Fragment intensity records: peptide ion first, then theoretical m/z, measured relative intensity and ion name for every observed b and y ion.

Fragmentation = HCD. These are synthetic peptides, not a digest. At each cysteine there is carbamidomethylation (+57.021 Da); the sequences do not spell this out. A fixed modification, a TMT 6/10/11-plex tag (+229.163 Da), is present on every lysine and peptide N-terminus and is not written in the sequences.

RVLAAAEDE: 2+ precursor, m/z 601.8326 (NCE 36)
1055.605 / 7 <b(8)>
940.578 / 11 <b(7)>
811.535 / 12 <b(6)>
740.498 / 11 <b(5)>
669.461 / 5 <b(4)>
598.424 / 4 <b(3)>
528.306 / 100 <b(8)(2+)>
485.340 / 1 <b(2)>
470.793 / 46 <b(7)(2+)>
406.271 / 20 <b(6)(2+)>
392.130 / 2 <y(3)>
386.271 / 5 <b(1)>
370.753 / 17 <b(5)(2+)>
335.234 / 6 <b(4)(2+)>
263.087 / 24 <y(2)>
148.060 / 14 <y(1)>

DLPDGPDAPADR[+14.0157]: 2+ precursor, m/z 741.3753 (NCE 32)
1293.616 / 10 <b(11)>
1137.553 / 8 <y(11)>
1024.469 / 26 <y(10)>
1010.499 / 11 <b(8)>
939.462 / 36 <b(7)>
927.417 / 3 <y(9)>
812.390 / 64 <y(8)>
755.368 / 4 <y(7)>
727.382 / 8 <b(5)>
670.361 / 84 <b(4)>
658.315 / 2 <y(6)>
569.280 / 3 <y(11)(2+)>
555.334 / 3 <b(3)>
543.289 / 100 <y(5)>
512.738 / 3 <y(10)(2+)>
472.251 / 11 <y(4)>
458.281 / 70 <b(2)>
345.197 / 66 <b(1)>
304.162 / 2 <y(2)>
189.135 / 65 <y(1)>

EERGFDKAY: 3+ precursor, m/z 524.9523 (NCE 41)
963.473 / 19 <b(6)>
929.493 / 14 <y(6)>
872.472 / 5 <y(5)>
848.446 / 2 <b(5)>
725.403 / 14 <y(4)>
644.357 / 2 <b(3)>
610.376 / 41 <y(3)>
607.822 / 18 <y(8)(2+)>
543.301 / 8 <y(7)(2+)>
488.255 / 24 <b(2)>
482.240 / 100 <b(6)(2+)>
424.727 / 3 <b(5)(2+)>
359.213 / 24 <b(1)>
351.193 / 4 <b(4)(2+)>
322.682 / 14 <b(3)(2+)>
253.118 / 5 <y(2)>
182.081 / 18 <y(1)>

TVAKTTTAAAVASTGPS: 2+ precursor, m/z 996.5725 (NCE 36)
1544.941 / 2 <b(12)>
1473.904 / 3 <b(11)>
1374.836 / 6 <b(10)>
1303.799 / 6 <b(9)>
1232.761 / 2 <b(8)>
1161.724 / 3 <b(7)>
959.629 / 2 <b(5)>
816.490 / 11 <b(13)(2+)>
772.974 / 37 <b(12)(2+)>
737.456 / 55 <b(11)(2+)>
687.922 / 100 <b(10)(2+)>
652.403 / 49 <b(9)(2+)>
616.884 / 18 <b(8)(2+)>
519.241 / 2 <y(6)>
448.204 / 2 <y(5)>
430.286 / 3 <b(2)>
361.172 / 4 <y(4)>
331.218 / 3 <b(1)>
260.124 / 12 <y(3)>
203.103 / 31 <y(2)>

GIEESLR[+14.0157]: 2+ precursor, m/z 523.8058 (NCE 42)
858.477 / 7 <b(6)>
760.420 / 5 <y(6)>
745.393 / 52 <b(5)>
658.361 / 55 <b(4)>
647.336 / 10 <y(5)>
529.318 / 38 <b(3)>
518.293 / 14 <y(4)>
400.276 / 22 <b(2)>
389.251 / 23 <y(3)>
302.219 / 5 <y(2)>
287.192 / 19 <b(1)>
189.135 / 100 <y(1)>

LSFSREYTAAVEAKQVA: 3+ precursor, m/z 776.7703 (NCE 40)
1654.864 / 7 <b(13)>
1583.827 / 24 <b(12)>
1454.784 / 10 <b(11)>
1355.716 / 18 <b(10)>
1284.679 / 8 <b(9)>
1216.710 / 13 <y(10)>
1115.662 / 17 <y(9)>
1044.625 / 21 <y(8)>
1006.565 / 6 <b(14)(2+)>
993.528 / 35 <y(16)(2+)>
973.588 / 28 <y(7)>
950.012 / 7 <y(15)(2+)>
949.530 / 6 <b(6)>
874.520 / 63 <y(6)>
827.936 / 34 <b(13)(2+)>
820.488 / 5 <b(5)>
792.417 / 96 <b(12)(2+)>
745.477 / 68 <y(5)>
727.896 / 44 <b(11)(2+)>
678.361 / 100 <b(10)(2+)>
674.440 / 53 <y(4)>
664.387 / 67 <b(4)>
642.843 / 65 <b(9)(2+)>
607.324 / 29 <b(8)(2+)>
577.355 / 39 <b(3)>
556.801 / 9 <b(7)(2+)>
475.269 / 21 <b(6)(2+)>
430.286 / 54 <b(2)>
410.748 / 46 <b(5)(2+)>
343.254 / 95 <b(1)>
317.182 / 5 <y(3)>
189.123 / 7 <y(2)>

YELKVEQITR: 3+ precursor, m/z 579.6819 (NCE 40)
1102.678 / 6 <y(7)>
992.618 / 4 <b(4)>
781.963 / 34 <b(9)(2+)>
745.420 / 27 <y(6)>
731.440 / 10 <b(8)(2+)>
674.897 / 100 <b(7)(2+)>
672.906 / 27 <y(9)(2+)>
646.352 / 22 <y(5)>
635.360 / 20 <b(3)>
610.868 / 99 <b(6)(2+)>
608.385 / 28 <y(8)(2+)>
551.843 / 6 <y(7)(2+)>
546.347 / 52 <b(5)(2+)>
522.276 / 51 <b(2)>
517.309 / 41 <y(4)>
496.813 / 81 <b(4)(2+)>
393.234 / 22 <b(1)>
389.251 / 8 <y(3)>
276.167 / 14 <y(2)>
175.119 / 100 <y(1)>

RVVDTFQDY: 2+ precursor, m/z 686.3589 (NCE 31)
1190.637 / 8 <b(8)>
1075.610 / 10 <b(7)>
947.551 / 19 <b(6)>
800.483 / 10 <b(5)>
699.435 / 28 <b(4)>
595.822 / 100 <b(8)(2+)>
584.408 / 4 <b(3)>
538.309 / 41 <b(7)(2+)>
485.340 / 1 <b(2)>
474.279 / 14 <b(6)(2+)>
425.167 / 2 <y(3)>
400.745 / 10 <b(5)(2+)>
386.271 / 5 <b(1)>
350.221 / 53 <b(4)(2+)>
297.108 / 10 <y(2)>
182.081 / 16 <y(1)>

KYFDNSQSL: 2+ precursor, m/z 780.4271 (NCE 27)
1341.720 / 1 <b(7)>
1213.662 / 3 <b(6)>
1126.630 / 3 <b(5)>
1012.587 / 5 <b(4)>
973.426 / 1 <y(8)>
897.560 / 2 <b(3)>
750.491 / 2 <b(2)>
714.880 / 72 <b(8)(2+)>
671.364 / 100 <b(7)(2+)>
607.335 / 19 <b(6)(2+)>
587.428 / 7 <b(1)>
563.818 / 13 <b(5)(2+)>
548.267 / 3 <y(5)>
506.797 / 68 <b(4)(2+)>
434.225 / 1 <y(4)>
347.193 / 3 <y(3)>
219.134 / 4 <y(2)>
132.102 / 2 <y(1)>